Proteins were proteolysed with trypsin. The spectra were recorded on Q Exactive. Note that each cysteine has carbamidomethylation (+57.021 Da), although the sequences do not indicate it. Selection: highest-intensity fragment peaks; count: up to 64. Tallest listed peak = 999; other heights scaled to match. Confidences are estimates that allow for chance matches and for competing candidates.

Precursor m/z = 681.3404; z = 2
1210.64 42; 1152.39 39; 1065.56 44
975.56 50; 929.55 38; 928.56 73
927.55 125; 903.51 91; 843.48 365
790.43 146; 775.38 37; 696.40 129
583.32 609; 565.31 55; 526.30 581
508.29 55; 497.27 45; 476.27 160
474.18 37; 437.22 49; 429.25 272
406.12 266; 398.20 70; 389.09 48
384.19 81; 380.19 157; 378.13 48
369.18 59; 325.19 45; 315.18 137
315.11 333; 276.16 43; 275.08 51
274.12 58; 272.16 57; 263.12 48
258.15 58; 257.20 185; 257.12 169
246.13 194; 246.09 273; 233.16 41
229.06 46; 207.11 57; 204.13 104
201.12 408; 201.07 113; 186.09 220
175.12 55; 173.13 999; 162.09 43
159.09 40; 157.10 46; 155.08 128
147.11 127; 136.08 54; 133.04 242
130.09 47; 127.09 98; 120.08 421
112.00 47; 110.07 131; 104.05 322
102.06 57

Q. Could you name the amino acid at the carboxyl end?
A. Lysine (K)

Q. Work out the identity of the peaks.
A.
147.11,y1 +K
204.13,y2 +G
429.25,y5 +PGA
526.30,y6 +P
583.32,y7 +G
696.40,y8 +L
843.48,y9 +F
246.09,b2 +MN
406.12,b3 +C
130.09,y1-NH3
258.15,y3-NH3
229.06,b2-NH3
389.09,b3-NH3
378.13,a3
127.09,GP-CO internal
155.08,GP internal
186.09,GAG internal
246.13,CI-CO internal
274.12,CI internal
275.08,NC internal
380.19,PPGAG internal
104.05,Imm-M
120.08,Imm-F
133.04,Imm-C(cam)

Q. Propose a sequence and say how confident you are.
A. MNCIFLGPPGAGK (firm)

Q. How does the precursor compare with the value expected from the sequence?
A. +2.3 ppm, based on a calculated m/z of 681.3389.